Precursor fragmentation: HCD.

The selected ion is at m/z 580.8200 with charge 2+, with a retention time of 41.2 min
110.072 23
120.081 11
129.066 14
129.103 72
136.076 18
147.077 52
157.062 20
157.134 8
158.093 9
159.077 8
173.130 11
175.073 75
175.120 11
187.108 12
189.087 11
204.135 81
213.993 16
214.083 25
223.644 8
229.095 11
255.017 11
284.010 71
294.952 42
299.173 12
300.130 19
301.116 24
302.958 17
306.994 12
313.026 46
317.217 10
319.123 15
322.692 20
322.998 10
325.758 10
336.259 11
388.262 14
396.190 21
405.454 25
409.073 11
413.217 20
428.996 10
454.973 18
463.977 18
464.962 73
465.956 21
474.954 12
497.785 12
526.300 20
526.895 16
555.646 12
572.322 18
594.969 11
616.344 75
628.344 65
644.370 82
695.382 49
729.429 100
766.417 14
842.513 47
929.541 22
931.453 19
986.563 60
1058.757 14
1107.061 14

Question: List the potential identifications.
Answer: SSGSLLNNAIKG (confident)

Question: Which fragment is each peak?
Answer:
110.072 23 unassigned
120.081 11 unassigned
129.066 14 unassigned
129.103 72 unassigned
136.076 18 unassigned
147.077 52 a2
157.062 20 b2-H2O
157.134 8 unassigned
158.093 9 unassigned
159.077 8 unassigned
173.130 11 unassigned
175.073 75 b2
175.120 11 unassigned
187.108 12 y2-NH3
189.087 11 unassigned
204.135 81 y2
213.993 16 unassigned
214.083 25 b3-H2O
223.644 8 unassigned
229.095 11 unassigned
255.017 11 unassigned
284.010 71 unassigned
294.952 42 unassigned
299.173 12 internal NAI
300.130 19 internal NNA
301.116 24 b4-H2O
302.958 17 unassigned
306.994 12 unassigned
313.026 46 unassigned
317.217 10 y3
319.123 15 b4
322.692 20 unassigned
322.998 10 unassigned
325.758 10 unassigned
336.259 11 unassigned
388.262 14 y4
396.190 21 unassigned
405.454 25 unassigned
409.073 11 unassigned
413.217 20 internal LNNA
428.996 10 unassigned
454.973 18 unassigned
463.977 18 unassigned
464.962 73 unassigned
465.956 21 unassigned
474.954 12 unassigned
497.785 12 unassigned
526.300 20 unassigned
526.895 16 unassigned
555.646 12 unassigned
572.322 18 unassigned
594.969 11 unassigned
616.344 75 y6
628.344 65 unassigned
644.370 82 unassigned
695.382 49 unassigned
729.429 100 y7
766.417 14 unassigned
842.513 47 y8
929.541 22 y9
931.453 19 unassigned
986.563 60 y10
1058.757 14 unassigned
1107.061 14 unassigned

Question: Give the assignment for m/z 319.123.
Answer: Identity of m/z 319.123: b4 - the first 4 residues (SSGS), charge 1+.

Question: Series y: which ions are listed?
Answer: y2, y3, y4, y6, y7, y8, y9 and y10.

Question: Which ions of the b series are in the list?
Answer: b2 and b4.

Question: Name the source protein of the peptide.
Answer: Pregnancy zone protein (PZP, P20742), residues 1088 to 1099 (other genes whose proteins hold it: 1).